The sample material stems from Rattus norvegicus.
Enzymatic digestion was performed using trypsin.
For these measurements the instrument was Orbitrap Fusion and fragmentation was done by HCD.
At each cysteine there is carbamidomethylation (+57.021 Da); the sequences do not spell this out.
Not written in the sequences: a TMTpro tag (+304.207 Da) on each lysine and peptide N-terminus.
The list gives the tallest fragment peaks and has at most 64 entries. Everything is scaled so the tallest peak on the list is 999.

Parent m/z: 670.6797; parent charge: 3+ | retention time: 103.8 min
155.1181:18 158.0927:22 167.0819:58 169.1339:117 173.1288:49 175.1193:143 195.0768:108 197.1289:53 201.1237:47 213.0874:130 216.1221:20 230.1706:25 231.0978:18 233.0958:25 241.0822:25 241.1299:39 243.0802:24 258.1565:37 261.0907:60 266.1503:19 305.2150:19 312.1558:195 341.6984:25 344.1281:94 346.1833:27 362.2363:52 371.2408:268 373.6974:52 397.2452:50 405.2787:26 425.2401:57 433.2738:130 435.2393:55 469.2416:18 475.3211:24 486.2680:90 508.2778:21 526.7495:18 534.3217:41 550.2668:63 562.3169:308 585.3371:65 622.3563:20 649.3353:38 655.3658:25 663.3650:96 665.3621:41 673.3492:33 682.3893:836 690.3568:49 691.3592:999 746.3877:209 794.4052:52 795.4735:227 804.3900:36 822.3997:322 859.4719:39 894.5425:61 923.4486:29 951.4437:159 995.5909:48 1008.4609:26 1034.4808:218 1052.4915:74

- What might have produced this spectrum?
  GAEEMETVIPVDIM(ox)R, near certain, 99%

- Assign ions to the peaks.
  b4 691.3592, y6-CH4SO 682.3893, b5 822.3997, b3 562.3169, y3-CH4SO 371.2408, y7-CH4SO 795.4735, b7-H2O 1034.4808, y6 746.3877, PVD internal 312.1558, b6 951.4437, y1 175.1193, ET-H2O internal 213.0874, b2 433.2738, PV-CO internal 169.1339, a4 663.3650, y4-CH4SO 486.2680, b7 1052.4915, y5-CH4SO 585.3371, y4 550.2668, y8-CH4SO 894.5425, EM internal 261.0907, IPVD internal 425.2401, y3 435.2393, PV internal 197.1289, y6 2+ 373.6974, a5 794.4052, b1 362.2363, TV-CO internal 173.1288, y9-CH4SO 995.5909, TV internal 201.1237, a3 534.3217, y7 859.4719, y5 649.3353, y2-CH4SO 258.1565, b5-H2O 804.3900, b4-H2O 673.3492, a6 923.4486, a2 405.2787, EM-CO internal 233.0958, y6-CH4SO 2+ 341.6984, EM-H2O internal 243.0802, y1-NH3 158.0927, whole tag 305.2150, ET internal 231.0978